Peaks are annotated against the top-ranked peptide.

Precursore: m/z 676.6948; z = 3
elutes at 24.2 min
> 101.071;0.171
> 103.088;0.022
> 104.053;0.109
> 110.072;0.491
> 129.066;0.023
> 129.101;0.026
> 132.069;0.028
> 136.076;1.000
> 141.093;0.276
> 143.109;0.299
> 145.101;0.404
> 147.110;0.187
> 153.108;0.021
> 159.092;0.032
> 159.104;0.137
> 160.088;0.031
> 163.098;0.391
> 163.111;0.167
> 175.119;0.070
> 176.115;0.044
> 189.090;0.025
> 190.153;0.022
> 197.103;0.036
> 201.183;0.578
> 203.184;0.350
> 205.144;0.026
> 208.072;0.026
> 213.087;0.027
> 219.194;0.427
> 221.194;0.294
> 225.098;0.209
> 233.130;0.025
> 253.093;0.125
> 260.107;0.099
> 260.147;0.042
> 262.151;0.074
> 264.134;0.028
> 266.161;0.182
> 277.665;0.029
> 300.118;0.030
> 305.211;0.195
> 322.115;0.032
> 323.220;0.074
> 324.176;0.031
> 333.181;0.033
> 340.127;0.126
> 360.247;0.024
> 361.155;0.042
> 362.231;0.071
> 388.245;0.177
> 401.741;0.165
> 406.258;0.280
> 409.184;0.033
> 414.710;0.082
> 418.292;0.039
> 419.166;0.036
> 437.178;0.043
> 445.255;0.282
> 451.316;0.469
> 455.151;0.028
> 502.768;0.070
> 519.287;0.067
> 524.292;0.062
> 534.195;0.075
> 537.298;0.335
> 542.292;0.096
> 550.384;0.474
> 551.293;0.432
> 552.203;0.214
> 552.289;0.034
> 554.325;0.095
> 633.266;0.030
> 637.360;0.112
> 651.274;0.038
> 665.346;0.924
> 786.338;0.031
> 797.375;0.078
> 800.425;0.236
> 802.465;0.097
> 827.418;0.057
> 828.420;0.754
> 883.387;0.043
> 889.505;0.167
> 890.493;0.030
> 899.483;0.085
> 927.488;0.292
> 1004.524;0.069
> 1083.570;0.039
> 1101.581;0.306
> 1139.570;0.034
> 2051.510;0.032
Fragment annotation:
451.316  y1 +K(itraq8)
550.384  y2 +V
802.465  y4 +HD
401.741  y4²⁺
889.505  y5 +S
445.255  y5²⁺
1004.524  y6 +N(deam)
502.768  y6²⁺
1101.581  y7 +P
551.293  y7²⁺
406.258  b1 +(itraq8)-T
537.298  b2 +M
828.420  b4 +QY
927.488  b5 +V
1139.570  b7 +PN(deam)
1083.570  y7-H2O
542.292  y7-H2O²⁺
519.287  b2-H2O
637.360  a3
800.425  a4
197.103  int(SH-CO)
213.087  int(PN(deam))
225.098  int(SH)
253.093  int(HD)
260.107  int(MQ)
300.118  int(PN(deam)S)
322.115  int(N(deam)SH-H2O)
340.127  int(N(deam)SH)
437.178  int(PN(deam)SH)
455.151  int(N(deam)SHD)
552.203  int(PN(deam)SHD)
651.274  int(PN(deam)SHDV)
101.071  imm(Q)
104.053  imm(M)
110.072  imm(H)
136.076  imm(Y)
305.211  tag ion
Putative IDs: {"(itraq8)-TMQYVPN(deam)SHDVK(itraq8)": 0.99}
Modified residues: an iTRAQ 8-plex tag on the N-terminus, deamidation on N7 and an iTRAQ 8-plex tag on K12; Molecular formula: C75[13C]14H142N22[15N]2O27S; Explained intensity: 54%; Observed mass: 2027.063 Da; Residues the ladder does not order: Q3-Y4, H9-D10

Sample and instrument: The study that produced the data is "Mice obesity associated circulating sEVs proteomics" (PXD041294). Experimental condition: organism: Mus musculus; strain: C57BL/6; material: circulating small extracellular vesicles from blood; extract: ultracentrifugation-purified small extracellular vesicles, tryptic peptides; diet: control diet and high fat diet samples mixed (iTRAQ). The proteins were cleaved with trypsin. These spectra were measured on Q Exactive.